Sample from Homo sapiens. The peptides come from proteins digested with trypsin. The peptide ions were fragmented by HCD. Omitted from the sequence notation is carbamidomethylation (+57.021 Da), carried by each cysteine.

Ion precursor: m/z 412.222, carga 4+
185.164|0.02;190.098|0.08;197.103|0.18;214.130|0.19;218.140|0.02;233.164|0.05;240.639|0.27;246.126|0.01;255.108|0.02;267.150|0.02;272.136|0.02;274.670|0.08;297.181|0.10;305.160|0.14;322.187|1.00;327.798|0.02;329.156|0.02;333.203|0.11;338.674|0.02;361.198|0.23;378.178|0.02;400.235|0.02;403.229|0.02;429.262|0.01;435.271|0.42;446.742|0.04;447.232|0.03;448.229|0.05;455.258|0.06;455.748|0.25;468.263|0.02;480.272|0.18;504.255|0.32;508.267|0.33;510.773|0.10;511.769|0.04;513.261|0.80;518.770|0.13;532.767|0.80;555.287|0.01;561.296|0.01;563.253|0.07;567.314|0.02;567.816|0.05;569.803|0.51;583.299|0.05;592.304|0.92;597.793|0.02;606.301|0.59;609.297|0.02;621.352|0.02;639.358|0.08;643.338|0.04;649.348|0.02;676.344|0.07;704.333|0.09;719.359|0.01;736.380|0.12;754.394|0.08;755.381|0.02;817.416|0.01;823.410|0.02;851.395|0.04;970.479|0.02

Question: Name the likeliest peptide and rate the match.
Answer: {"GRFFLDRDGFLFR": "85%", "GRFFIDRDGFLFR": "10%"}
Leucine and isoleucine cannot be told apart here.

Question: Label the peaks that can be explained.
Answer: 197.103 (b2-NH3) | 214.130 (b2) | 218.140 (y3 2+) | 246.126 (b4-NH3 2+) | 272.136 (int(DR)) | 305.160 (y2-NH3) | 322.187 (y2) | 329.156 (int(RDG)) | 333.203 (a3) | 361.198 (b3) | 435.271 (y3) | 446.742 (b7 2+) | 447.232 (y7-NH3 2+) | 455.748 (y7 2+) | 480.272 (a4) | 504.255 (b8 2+) | 508.267 (b4) | 513.261 (y8 2+) | 532.767 (b9 2+) | 561.296 (y9-NH3 2+) | 569.803 (y9 2+) | 597.793 (b10-NH3 2+) | 606.301 (b10 2+) | 621.352 (b5) | 639.358 (y5) | 643.338 (y10 2+) | 736.380 (b6) | 754.394 (y6)

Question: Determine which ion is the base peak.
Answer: m/z: 322.187 | Ion: y2 | Description: the last 2 residues (FR), charge 1+

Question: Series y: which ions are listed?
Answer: y2, y3, y5, y6, y7, y8, y9 and y10.